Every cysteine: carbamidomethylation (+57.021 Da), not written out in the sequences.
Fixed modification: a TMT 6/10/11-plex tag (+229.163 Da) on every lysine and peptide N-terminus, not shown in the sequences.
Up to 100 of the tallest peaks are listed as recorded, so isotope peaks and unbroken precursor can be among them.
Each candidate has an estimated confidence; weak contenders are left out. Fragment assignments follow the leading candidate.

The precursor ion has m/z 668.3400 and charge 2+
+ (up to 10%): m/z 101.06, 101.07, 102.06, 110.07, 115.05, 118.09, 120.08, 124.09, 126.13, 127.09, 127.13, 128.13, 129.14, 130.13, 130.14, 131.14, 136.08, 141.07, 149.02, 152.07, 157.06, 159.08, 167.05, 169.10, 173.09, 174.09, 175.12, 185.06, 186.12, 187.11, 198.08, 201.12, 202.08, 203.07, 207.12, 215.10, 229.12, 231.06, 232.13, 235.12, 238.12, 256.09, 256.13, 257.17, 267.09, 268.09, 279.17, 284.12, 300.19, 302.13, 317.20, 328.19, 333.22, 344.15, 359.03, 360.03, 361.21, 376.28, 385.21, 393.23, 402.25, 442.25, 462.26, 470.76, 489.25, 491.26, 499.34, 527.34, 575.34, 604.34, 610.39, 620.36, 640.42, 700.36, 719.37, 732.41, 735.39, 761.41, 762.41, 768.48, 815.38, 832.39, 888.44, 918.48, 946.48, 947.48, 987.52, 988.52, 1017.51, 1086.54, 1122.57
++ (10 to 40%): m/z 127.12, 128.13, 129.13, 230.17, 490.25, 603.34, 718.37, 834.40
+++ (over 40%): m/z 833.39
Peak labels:
m/z 118.09: y1
m/z 232.13: y2
m/z 361.21: b1
m/z 490.25: b2
m/z 603.34: b3
m/z 718.37: b4
m/z 833.39: b5
m/z 946.48: b6
m/z 1017.51: b7
m/z 215.10: y2-NH3
m/z 302.13: y3-NH3
m/z 700.36: b4-H2O
m/z 815.38: b5-H2O
m/z 1086.54: b8-H2O
m/z 333.22: a1
m/z 462.26: a2
m/z 575.34: a3
m/z 918.48: a6
m/z 141.07: internal AS-H2O
m/z 159.08: internal AS
m/z 174.09: internal SN-CO
m/z 201.12: internal ID-CO
m/z 202.08: internal SN
m/z 203.07: internal DD-CO
m/z 229.12: internal ID
m/z 231.06: internal DD
m/z 344.15: internal IDD
m/z 102.06: imm. E
m/z 230.17: whole tag
m/z 126.13: reporter ion
m/z 127.12: reporter ion
m/z 127.13: reporter ion
m/z 128.13: reporter ion
m/z 128.13: reporter ion
m/z 129.13: reporter ion
m/z 129.14: reporter ion
m/z 130.13: reporter ion
m/z 130.14: reporter ion
m/z 131.14: reporter ion
m/z 491.26: b2 isotope
m/z 604.34: b3 isotope
m/z 719.37: b4 isotope
m/z 834.40: b5 isotope
m/z 947.48: b6 isotope
Potential peptides:
1) MEIDDLASNV: 99%
Calculated mass: 1334.6591 Da | Precursor error: +4.8 ppm | Bonds covered: 9 of 9 | Protein match: Myosin-2 (Myh2, G3UW82)

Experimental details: organism=Mus musculus. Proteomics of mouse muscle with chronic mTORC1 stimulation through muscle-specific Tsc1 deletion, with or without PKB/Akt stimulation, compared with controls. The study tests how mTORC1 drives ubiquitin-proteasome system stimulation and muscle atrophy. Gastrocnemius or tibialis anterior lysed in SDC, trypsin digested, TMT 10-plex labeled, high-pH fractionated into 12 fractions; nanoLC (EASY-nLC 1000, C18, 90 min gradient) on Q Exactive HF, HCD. Conditions of this sample: material: skeletal muscle. The digesting enzyme was trypsin. The experiment used Q Exactive HF as its mass spectrometer.